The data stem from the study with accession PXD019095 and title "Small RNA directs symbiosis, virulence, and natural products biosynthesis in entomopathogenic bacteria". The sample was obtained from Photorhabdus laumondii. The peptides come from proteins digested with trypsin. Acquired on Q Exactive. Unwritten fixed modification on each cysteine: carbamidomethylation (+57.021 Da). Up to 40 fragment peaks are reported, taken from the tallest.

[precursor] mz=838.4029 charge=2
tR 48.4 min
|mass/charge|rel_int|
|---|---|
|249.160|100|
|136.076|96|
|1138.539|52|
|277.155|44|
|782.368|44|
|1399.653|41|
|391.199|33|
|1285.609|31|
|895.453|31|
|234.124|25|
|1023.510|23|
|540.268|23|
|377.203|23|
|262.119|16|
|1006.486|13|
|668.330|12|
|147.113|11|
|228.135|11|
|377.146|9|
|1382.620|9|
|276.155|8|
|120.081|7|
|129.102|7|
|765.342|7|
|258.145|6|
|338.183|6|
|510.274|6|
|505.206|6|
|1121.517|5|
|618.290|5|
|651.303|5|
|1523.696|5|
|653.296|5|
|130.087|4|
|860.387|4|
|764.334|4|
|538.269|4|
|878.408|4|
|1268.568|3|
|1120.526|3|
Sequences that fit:
- YLNFDQLNQYTEK (99%)
Modifications: none | Theoretical neutral mass: 1674.7890 Da | Mass error: +1.4 ppm | Explained intensity: 95% | Organism: Photorhabdus laumondii | Observed mass: 1674.791 Da | Residues whose order the peaks leave open: Y1-L2
Peak annotations:
  249.160 a2
  136.076 immonium Y
  1138.539 y9
  277.155 b2
  782.368 y6
  1399.653 y11
  391.199 b3
  1285.609 y10
  895.453 y7
  234.124 NF-28 internal
  1023.510 y8
  540.268 y4
  377.203 y3
  262.119 NF internal
  1006.486 y8-17
  668.330 y5
  147.113 y1
  228.135 LN internal
  377.146 NFD internal
  276.155 y2
  120.081 immonium F
  129.102 y1-18
  765.342 y6-17
  258.145 y2-18
  510.274 a4
  505.206 NFDQ internal
  1121.517 y9-17
  651.303 y5-17
  653.296 b5
  130.087 y1-17
  538.269 b4
  1120.526 y9-18